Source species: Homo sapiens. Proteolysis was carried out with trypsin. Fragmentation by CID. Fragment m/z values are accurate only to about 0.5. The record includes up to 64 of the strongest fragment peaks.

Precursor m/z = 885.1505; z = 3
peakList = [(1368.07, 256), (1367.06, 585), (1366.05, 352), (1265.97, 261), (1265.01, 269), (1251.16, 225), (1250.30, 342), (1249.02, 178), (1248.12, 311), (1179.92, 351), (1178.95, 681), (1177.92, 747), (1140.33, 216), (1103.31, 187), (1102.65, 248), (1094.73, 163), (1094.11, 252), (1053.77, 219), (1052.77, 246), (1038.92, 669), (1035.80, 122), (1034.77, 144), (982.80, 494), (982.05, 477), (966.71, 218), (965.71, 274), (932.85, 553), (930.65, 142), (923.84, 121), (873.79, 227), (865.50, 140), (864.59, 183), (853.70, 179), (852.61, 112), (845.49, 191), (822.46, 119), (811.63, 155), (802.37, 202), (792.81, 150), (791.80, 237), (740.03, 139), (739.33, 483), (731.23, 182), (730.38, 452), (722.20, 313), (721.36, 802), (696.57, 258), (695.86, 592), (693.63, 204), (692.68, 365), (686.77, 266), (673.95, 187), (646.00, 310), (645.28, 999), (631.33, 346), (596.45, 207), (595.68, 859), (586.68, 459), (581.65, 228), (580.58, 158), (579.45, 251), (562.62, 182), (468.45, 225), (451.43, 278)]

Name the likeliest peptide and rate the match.
1) (tmtpro)-YPTEGISHVTSPSSDVIQK(tmtpro) [0.99]

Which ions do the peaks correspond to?
ion	m/z
b9^2+	645.28
b8^2+	595.68
y8	1177.92
y8 M+1	1178.95
b10^2+	695.86
b11^2+	739.33
y3	692.68
y10	1366.05
y1	451.43
b6	965.71
y9	1265.01
b10-H2O^2+	686.77
y9 M+1	1265.97
y2	579.45
b7	1052.77
y4	791.80
b1	468.45
y3 M+1	693.63
y2-NH3	562.62
y4 M+1	792.81
b7-H2O	1034.77
b5	852.61

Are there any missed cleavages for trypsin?
Missed cleavages: none.

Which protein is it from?
Centrosomal protein of 85 kDa (CEP85, Q6P2H3), residues 7 to 25.

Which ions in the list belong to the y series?
y1, y2, y3, y4, y8, y9 and y10.